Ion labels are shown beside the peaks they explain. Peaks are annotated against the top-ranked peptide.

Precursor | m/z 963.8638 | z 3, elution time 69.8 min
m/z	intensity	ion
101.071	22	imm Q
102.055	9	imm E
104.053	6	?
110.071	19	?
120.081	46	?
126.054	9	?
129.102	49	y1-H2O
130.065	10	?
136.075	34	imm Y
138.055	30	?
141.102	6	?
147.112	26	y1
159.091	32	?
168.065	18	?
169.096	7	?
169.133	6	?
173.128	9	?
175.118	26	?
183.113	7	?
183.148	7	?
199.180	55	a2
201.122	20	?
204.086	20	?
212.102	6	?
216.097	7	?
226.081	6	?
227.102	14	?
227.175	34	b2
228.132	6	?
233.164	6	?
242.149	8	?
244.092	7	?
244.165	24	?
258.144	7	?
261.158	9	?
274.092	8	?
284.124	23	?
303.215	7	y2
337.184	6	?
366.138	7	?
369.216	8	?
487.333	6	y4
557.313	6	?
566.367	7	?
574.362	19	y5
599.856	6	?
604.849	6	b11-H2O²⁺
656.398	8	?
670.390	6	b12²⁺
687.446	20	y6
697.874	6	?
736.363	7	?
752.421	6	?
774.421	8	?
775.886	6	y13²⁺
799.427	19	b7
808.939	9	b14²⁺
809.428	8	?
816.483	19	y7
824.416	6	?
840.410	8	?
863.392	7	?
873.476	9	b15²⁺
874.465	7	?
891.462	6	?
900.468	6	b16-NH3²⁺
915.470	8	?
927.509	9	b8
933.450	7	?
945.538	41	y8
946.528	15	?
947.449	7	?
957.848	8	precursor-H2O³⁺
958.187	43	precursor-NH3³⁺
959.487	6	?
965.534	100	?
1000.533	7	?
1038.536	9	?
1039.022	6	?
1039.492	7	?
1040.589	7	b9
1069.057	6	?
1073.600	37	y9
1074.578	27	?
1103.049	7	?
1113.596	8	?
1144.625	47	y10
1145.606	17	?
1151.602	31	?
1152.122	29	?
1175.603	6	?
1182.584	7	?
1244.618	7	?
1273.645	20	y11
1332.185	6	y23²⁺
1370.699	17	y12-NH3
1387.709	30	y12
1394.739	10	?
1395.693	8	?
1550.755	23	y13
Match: LLTAERDKLSVLYNEAQEELSALRK
How sure: confident, 99%
Modified residues: none; Molecular formula: C126H213N35O42; Monoisotopic mass: 2888.5607 Da; Mass error: +3.1 ppm; Explained intensity: 43%; Measured neutral mass: 2888.570 Da

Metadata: Sample: Homo sapiens. Digestion protease: trypsin. Fragmentation = HCD.